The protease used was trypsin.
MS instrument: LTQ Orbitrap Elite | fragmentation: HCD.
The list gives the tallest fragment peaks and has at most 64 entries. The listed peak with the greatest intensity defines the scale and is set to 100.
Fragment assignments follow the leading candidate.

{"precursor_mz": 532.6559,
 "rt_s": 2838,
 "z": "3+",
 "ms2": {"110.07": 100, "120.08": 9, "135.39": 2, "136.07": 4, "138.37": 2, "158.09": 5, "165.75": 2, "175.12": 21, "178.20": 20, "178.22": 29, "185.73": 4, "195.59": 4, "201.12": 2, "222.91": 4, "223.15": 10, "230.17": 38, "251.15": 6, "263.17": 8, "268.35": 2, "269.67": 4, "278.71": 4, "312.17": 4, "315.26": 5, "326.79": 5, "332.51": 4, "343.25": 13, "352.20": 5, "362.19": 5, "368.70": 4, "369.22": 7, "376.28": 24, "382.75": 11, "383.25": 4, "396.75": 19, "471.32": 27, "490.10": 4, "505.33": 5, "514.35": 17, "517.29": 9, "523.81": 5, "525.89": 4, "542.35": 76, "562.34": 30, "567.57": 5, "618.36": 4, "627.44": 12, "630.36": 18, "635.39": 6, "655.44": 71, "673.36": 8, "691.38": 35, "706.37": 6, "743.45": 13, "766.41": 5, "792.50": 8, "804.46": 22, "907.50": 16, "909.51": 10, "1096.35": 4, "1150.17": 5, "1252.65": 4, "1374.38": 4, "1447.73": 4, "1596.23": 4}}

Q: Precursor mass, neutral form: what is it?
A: Taking the proton mass 1.00728 off the m/z and then multiplying by 3 gives 1594.946 Da.

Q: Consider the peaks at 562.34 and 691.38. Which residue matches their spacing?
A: Observed difference: 129.04. Matching residue: glutamate (E). Residue mass: 129.04.

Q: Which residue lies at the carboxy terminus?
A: Lysine, K.

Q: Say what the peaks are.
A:
mz,ion
376.28,y1
505.33,y2
562.34,y3
691.38,y4
804.46,y5
343.25,b1
471.32,b2
542.35,b3
655.44,b4
792.50,b5
396.75,b5(2+)
673.36,y4-H2O
618.36,y9-H2O(2+)
315.26,a1
514.35,a3
627.44,a4
223.15,internal IH-CO
251.15,internal IH
110.07,immonium H
230.17,cleaved tag

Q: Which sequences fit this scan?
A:
  [TMT6plex]-LQAIHLEGEK[TMT6plex] (prob. 99%)

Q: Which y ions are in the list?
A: y1, y2, y3, y4 and y5.

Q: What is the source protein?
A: Myomesin 2 (Myom2, Q14BI5), residues 486 to 495.

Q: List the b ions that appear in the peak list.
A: b1, b2, b3, b4 and b5.

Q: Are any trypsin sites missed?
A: No, none.